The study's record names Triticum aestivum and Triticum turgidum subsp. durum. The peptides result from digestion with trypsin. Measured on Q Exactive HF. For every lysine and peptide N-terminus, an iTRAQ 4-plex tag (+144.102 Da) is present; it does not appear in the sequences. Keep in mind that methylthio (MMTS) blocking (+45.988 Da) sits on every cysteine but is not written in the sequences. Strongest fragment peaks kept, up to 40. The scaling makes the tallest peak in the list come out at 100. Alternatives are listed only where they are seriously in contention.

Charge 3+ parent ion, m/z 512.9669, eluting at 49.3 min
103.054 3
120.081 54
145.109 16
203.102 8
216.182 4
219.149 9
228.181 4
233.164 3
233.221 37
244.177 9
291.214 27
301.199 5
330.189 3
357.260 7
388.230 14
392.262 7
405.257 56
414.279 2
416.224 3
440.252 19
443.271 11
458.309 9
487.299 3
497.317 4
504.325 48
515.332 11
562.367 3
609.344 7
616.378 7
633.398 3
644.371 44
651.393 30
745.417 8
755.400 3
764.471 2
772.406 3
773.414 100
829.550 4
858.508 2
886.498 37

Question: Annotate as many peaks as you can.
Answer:
| m/z | ion |
|---|---|
| 291.21 | y1 |
| 405.26 | y2 |
| 504.33 | y3 |
| 651.39 | y4 |
| 764.47 | y5 |
| 244.18 | b1 |
| 357.26 | b2 |
| 458.31 | b3 |
| 515.33 | b4 |
| 644.37 | b5 |
| 773.41 | b6 |
| 886.50 | b7 |
| 388.23 | y2-NH3 |
| 487.30 | y3-NH3 |
| 497.32 | b4-H2O |
| 755.40 | b6-H2O |
| 216.18 | a1 |
| 616.38 | a5 |
| 745.42 | a6 |
| 858.51 | a7 |
| 120.08 | immonium F |
| 145.11 | whole tag |

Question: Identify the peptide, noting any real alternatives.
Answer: VLTGEELFVNK - 99%

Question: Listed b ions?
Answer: b1, b2, b3, b4, b5, b6 and b7.